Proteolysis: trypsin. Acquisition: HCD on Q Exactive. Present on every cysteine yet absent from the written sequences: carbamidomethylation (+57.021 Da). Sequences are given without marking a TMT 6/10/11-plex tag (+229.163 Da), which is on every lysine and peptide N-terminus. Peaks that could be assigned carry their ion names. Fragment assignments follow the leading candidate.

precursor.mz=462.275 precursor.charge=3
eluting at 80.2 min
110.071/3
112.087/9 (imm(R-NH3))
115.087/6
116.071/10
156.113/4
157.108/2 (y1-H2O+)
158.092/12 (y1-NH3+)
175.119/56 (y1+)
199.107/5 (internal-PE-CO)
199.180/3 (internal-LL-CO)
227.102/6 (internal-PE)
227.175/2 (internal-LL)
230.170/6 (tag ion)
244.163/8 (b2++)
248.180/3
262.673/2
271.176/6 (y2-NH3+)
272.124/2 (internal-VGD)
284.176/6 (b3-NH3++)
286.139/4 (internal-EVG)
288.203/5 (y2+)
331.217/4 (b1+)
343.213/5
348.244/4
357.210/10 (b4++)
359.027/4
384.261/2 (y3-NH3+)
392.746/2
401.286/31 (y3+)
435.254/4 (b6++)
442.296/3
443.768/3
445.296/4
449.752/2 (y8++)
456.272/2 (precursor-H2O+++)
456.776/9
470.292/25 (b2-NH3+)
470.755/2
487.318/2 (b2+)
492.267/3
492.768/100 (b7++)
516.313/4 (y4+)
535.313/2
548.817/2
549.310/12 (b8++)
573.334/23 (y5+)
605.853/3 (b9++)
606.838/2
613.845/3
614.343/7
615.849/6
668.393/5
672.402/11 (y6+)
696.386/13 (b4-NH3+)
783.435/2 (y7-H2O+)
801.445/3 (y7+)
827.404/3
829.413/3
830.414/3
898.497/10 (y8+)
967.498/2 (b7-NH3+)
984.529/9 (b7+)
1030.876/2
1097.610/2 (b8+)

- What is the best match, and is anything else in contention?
  TRPEVGDLLR (very high)

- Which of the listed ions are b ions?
  b1, b2, b4, b6, b7, b8 and b9.

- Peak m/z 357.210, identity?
  The signal at m/z 357.210 is annotated b4++: the first 4 residues (TRPE), charge 2+.

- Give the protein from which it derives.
  Chaperone Ric-8A (Ric8a, Q3TIR3), residues 364 to 373.

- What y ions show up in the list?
  y1, y2, y3, y4, y5, y6, y7 and y8.